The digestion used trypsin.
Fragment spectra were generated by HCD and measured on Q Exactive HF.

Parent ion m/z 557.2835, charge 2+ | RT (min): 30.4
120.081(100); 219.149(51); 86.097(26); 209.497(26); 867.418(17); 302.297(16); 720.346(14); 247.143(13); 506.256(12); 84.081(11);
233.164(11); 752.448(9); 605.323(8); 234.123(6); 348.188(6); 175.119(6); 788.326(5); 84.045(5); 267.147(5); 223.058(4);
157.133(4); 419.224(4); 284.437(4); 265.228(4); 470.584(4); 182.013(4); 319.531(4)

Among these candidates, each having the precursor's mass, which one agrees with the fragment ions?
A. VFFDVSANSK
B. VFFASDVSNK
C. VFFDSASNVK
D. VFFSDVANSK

Answer: A, VFFDVSANSK. Matching the b and y ions to the spectrum gives 7 for A, 4 for B, 4 for C and 5 for D.

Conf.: 0.99
Labelled peaks:
120.081: immonium F
219.149: a2
867.418: y8
720.346: y7
247.143: b2
506.256: y5
84.081: immonium K-17
605.323: y6
348.188: y3
419.224: y4